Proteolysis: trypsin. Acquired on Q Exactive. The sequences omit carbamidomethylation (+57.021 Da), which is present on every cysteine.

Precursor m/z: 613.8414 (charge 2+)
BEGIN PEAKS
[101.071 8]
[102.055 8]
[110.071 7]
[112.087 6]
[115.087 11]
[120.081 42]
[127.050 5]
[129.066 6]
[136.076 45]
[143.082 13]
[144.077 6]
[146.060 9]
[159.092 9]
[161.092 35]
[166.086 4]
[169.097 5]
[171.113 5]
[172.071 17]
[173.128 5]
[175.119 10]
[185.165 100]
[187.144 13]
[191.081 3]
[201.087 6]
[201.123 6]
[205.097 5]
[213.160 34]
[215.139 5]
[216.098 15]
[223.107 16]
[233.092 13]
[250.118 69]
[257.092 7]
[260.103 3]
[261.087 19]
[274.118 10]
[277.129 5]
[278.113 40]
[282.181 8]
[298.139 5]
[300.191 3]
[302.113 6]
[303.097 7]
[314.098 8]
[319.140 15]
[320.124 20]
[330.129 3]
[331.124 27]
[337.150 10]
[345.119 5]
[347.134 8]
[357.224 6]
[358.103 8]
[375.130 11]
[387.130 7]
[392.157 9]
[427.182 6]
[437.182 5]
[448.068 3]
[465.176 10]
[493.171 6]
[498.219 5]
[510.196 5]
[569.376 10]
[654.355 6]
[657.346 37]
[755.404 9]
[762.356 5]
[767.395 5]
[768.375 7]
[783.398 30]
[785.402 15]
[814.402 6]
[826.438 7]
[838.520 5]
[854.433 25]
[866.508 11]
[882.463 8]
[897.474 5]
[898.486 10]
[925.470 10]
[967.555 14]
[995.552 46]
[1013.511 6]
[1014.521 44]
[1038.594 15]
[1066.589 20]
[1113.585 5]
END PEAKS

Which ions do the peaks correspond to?
y2 161.092; y8 814.402; y10 1014.521; y11 1113.585; b2 213.160; b3 300.191; b5 569.376; b8 866.508; b9 995.552; b10 1066.589; y2-H2O 143.082; b3-H2O 282.181; a2 185.165; a9 967.555; a10 1038.594; internal PAE 298.139; internal AEE 330.129; internal SIR 357.224; internal PAEE 427.182; internal PAEEA 498.219; imm(E) 102.055; imm(R-NH3) 112.087

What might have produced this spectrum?
IVSIRPAEEAAA
Confidence: very high
Competing matches: none